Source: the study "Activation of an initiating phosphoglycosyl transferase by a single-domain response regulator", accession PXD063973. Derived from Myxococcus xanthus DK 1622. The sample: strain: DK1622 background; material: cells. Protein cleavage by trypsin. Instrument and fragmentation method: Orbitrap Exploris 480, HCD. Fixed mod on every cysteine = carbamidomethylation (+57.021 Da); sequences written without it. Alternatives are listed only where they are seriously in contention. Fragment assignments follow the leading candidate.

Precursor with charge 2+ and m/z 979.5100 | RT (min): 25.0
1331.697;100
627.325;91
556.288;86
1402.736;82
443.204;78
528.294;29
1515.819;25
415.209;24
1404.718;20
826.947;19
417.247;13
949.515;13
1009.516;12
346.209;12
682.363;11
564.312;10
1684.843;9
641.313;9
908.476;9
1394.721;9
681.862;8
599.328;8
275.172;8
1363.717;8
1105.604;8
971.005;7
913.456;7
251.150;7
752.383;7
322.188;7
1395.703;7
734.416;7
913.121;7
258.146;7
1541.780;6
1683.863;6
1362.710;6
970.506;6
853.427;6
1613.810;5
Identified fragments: 1331.697 = y13; 627.325 = b6; 556.288 = b5; 1402.736 = y14; 443.204 = b4; 528.294 = a5; 1515.819 = y15; 415.209 = a4; 826.947 = y16 2+; 417.247 = y4; 949.515 = y9; 1009.516 = b10; 346.209 = y3; 564.312 = y5; 641.313 = b13 2+; 908.476 = y17 2+; 1394.721 = b14; 599.328 = a6; 275.172 = y2; 1105.604 = y11; 971.005 = precursor-NH3 2+; 251.150 = internal-HI; 322.188 = internal-HIA; 734.416 = y7; 258.146 = y2-NH3; 1541.780 = b15; 1683.863 = b17; 970.506 = precursor-H2O 2+; 853.427 = b8
First choice: AAYHIAPEGVSQGLFAAQK (prob. 99%)
Mods: none | Theoretical neutral mass: 1957.0058 Da | Error: -0.2 ppm | Backbone bonds with an ion: 13 of 18 | Protein's organism: Myxococcus xanthus | Observed mass: 1957.005 Da